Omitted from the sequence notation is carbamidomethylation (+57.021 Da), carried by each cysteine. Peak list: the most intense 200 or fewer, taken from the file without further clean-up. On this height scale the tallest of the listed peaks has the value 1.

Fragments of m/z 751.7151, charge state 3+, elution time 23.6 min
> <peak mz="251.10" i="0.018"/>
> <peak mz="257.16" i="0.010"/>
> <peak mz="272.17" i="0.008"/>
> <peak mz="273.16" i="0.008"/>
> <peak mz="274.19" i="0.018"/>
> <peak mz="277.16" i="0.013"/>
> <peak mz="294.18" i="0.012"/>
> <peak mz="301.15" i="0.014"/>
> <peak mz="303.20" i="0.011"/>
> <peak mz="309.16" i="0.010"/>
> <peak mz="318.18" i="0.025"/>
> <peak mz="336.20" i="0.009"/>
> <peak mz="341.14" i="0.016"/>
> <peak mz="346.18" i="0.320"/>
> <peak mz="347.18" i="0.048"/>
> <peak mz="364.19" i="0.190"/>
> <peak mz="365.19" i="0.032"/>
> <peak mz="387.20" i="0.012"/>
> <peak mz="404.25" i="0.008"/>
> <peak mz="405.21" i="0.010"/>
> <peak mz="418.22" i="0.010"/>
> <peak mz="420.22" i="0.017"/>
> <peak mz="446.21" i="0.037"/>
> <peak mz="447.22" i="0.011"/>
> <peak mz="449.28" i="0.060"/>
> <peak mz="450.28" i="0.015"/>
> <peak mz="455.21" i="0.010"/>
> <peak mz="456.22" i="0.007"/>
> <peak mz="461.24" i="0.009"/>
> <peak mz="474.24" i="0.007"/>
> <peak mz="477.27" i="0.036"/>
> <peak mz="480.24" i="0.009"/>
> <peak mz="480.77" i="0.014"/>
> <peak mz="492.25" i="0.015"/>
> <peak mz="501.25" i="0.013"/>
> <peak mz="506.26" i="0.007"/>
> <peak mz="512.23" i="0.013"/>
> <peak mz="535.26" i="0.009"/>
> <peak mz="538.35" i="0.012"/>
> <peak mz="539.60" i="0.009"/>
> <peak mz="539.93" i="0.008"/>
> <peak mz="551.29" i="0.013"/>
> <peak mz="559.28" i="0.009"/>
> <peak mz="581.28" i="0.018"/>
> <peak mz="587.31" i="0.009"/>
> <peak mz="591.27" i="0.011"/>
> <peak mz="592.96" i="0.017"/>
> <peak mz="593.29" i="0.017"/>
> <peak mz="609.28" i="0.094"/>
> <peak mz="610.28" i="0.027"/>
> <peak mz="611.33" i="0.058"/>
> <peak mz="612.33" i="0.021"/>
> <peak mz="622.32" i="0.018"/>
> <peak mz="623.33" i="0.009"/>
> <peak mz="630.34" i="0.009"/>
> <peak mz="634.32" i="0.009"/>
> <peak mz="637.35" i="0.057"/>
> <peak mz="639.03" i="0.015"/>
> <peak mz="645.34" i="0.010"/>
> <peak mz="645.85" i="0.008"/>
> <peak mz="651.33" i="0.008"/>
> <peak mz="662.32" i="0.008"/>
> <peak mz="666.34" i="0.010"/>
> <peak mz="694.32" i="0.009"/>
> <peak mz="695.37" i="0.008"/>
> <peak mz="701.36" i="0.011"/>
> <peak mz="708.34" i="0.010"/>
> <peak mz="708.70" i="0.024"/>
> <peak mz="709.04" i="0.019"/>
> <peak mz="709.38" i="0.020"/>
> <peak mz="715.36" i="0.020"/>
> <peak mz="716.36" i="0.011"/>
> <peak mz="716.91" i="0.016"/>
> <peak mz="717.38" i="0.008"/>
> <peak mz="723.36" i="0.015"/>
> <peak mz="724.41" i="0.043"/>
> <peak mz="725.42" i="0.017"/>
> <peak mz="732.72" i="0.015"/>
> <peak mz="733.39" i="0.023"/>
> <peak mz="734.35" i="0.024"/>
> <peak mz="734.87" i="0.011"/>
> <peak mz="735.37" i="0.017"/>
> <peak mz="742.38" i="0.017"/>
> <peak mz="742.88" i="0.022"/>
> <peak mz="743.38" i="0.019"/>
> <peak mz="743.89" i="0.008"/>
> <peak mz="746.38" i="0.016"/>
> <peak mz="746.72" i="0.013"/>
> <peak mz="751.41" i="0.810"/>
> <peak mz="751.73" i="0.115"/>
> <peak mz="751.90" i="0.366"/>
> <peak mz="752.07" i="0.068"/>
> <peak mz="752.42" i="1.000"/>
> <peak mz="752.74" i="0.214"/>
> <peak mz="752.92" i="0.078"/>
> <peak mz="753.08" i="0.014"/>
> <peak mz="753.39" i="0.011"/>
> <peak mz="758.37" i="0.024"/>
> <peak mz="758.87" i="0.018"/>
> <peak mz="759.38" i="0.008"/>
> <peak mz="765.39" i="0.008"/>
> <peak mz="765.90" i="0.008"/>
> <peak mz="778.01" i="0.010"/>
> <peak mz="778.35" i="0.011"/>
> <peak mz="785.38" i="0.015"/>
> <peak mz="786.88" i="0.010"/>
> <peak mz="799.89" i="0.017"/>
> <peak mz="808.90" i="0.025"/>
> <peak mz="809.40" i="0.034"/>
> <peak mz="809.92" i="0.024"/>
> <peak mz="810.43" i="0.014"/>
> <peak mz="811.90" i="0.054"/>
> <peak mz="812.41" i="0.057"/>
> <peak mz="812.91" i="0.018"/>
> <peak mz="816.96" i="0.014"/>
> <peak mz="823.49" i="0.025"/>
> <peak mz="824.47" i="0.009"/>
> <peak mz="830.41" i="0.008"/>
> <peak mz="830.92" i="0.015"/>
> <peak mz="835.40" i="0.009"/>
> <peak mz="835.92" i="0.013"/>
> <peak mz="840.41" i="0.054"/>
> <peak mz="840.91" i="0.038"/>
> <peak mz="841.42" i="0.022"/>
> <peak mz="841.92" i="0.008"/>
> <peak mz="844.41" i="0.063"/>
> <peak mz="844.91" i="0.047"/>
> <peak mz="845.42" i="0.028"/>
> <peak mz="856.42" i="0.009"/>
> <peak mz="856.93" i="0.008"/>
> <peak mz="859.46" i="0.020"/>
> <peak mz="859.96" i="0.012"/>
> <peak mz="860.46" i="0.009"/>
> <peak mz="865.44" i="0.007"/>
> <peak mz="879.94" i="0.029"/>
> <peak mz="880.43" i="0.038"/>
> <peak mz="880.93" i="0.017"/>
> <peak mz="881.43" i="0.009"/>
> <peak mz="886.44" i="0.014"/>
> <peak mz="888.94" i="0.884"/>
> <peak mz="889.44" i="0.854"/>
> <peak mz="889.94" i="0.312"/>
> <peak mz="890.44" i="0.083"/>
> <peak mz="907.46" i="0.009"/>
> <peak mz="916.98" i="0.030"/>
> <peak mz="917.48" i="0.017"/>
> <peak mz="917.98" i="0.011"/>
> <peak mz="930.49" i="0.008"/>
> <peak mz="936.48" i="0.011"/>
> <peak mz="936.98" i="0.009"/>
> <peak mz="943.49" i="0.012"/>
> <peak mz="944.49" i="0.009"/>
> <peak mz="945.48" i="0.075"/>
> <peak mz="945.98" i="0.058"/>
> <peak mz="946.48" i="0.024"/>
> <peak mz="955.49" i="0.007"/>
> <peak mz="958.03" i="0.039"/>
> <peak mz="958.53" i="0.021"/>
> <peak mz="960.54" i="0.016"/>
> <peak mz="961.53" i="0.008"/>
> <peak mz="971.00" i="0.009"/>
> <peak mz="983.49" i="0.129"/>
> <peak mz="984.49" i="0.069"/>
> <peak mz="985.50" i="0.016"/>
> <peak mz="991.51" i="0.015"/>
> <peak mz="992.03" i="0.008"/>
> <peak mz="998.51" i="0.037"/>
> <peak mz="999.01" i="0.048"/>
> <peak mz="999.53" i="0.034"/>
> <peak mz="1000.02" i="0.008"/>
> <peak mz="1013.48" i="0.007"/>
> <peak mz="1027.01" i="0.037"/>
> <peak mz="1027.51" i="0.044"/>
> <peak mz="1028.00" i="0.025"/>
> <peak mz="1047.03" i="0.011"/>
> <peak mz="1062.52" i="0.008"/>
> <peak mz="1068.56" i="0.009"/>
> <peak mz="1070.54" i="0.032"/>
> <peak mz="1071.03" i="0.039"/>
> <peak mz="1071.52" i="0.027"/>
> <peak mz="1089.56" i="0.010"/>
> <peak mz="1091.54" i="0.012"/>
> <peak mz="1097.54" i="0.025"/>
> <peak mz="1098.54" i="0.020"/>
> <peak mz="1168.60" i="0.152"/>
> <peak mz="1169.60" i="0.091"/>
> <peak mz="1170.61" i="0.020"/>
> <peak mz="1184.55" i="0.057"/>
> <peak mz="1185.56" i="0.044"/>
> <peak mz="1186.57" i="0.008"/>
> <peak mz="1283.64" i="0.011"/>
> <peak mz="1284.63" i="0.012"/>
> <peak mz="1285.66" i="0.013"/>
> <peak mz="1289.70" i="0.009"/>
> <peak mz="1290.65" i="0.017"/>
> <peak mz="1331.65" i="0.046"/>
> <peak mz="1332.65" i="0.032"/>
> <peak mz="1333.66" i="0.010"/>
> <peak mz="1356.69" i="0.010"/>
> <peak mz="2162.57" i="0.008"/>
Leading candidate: LSYLPGPGHYPQVERPAETAA (99%)
Modified residues: none
Chemical formula: C102H153N27O31
Calculated mass: 2252.1226 Da
Intensity explained: 46%
Source protein: Hydrolase, alpha/beta fold family (MXAN_0158, Q1DFY2)
Neutral mass: 2252.123 Da
Termini: one end was not made by the enzyme
Order taken from the database: P7-G8, P11-Q12, P16-T19
Fragment annotation: 251.10 is int SY | 277.16 is int YL | 309.16 is int PGPG | 336.20 is a3 | 346.18 is b3-H2O | 347.18 is b3-H2O M+1 | 364.19 is b3 | 365.19 is b3 M+1 | 446.21 is int PGPGH | 447.22 is int PGPGH M+1 | 449.28 is a4 | 450.28 is a4 M+1 | 461.24 is int SYLP | 477.27 is b4 | 559.28 is y6 | 609.28 is int PGPGHY | 610.28 is int PGPGHY M+1 | 666.34 is y12(2+) | 715.36 is y7 | 716.36 is y7 M+1 | 734.87 is y13(2+) | 735.37 is y13(2+) M+1 | 811.90 is y15(2+) | 812.41 is y15(2+) M+1 | 812.91 is y15(2+) M+2 | 840.41 is y16(2+) | 840.91 is y16(2+) M+1 | 841.42 is y16(2+) M+2 | 841.92 is y16(2+) M+3 | 844.41 is y8 | 845.42 is y8 M+1 | 879.94 is y17-H2O(2+) | 880.43 is y17-NH3(2+) | 880.93 is y17-NH3(2+) M+1 | 888.94 is y17(2+) | 889.44 is y17(2+) M+1 | 889.94 is y17(2+) M+2 | 890.44 is y17(2+) M+3 | 936.48 is y18-H2O(2+) | 936.98 is y18-H2O(2+) M+1 | 943.49 is y9 | 944.49 is y9 M+1 | 945.48 is y18(2+) | 945.98 is y18(2+) M+1 | 946.48 is y18(2+) M+2 | 1027.01 is y19(2+) | 1027.51 is y19(2+) M+1 | 1047.03 is b19(2+) | 1070.54 is y20(2+) | 1168.60 is y11 | 1169.60 is y11 M+1 | 1170.61 is y11 M+2 | 1331.65 is y12 | 1332.65 is y12 M+1 | 1333.66 is y12 M+2

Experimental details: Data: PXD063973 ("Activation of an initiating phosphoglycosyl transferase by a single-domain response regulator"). Species of origin: Myxococcus xanthus DK 1622. Sample details: strain: DK1622 background; material: cells. Protein cleavage by trypsin. Note that the data were acquired on Orbitrap Exploris 480 with HCD fragmentation.